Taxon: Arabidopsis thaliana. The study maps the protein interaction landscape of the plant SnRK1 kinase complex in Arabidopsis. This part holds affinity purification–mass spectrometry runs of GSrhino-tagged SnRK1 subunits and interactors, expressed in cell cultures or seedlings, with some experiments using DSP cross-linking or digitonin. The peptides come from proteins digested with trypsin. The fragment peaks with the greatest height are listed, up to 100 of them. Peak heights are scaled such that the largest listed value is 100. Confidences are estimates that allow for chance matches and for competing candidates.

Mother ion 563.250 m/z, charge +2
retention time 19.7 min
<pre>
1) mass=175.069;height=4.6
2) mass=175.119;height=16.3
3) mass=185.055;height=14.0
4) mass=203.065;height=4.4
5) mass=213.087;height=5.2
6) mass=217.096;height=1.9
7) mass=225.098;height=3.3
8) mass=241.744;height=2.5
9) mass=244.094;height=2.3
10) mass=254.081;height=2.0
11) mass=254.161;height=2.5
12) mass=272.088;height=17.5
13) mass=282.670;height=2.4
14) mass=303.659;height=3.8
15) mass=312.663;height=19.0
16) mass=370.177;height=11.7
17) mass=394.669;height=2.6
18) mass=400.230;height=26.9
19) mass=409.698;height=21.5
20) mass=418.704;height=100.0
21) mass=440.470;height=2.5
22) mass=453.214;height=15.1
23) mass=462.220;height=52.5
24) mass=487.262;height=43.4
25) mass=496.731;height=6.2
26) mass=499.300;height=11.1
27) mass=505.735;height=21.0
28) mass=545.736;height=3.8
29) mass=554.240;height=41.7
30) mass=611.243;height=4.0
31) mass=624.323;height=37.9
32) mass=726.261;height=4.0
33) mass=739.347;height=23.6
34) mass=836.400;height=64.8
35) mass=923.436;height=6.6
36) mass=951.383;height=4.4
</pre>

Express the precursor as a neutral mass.
1124.485 Da, where the mass equals 2 times (m/z − 1.00728).

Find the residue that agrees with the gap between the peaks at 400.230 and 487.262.
Gap of 87.032 observed, consistent with residue mass 87.032 for serine (S).

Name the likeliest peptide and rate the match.
DSSPDHSPQR
Reliability: firm
Alternative assignments: none

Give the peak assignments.
175.119 y1, 400.230 y3, 487.262 y4, 624.323 y5, 312.663 y5++, 739.347 y6, 370.177 y6++, 836.400 y7, 418.704 y7++, 923.436 y8, 462.220 y8++, 505.735 y9++, 203.065 b2, 726.261 b7, 951.383 b9, 303.659 y5-H2O++, 409.698 y7-H2O++, 453.214 y8-H2O++, 496.731 y9-H2O++, 185.055 b2-H2O, 272.088 b3-H2O, 175.069 a2, 554.240 prec-H2O++, 213.087 int(PD), 225.098 int(HS)

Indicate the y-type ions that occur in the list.
y1, y3, y4, y5, y6, y7, y8 and y9.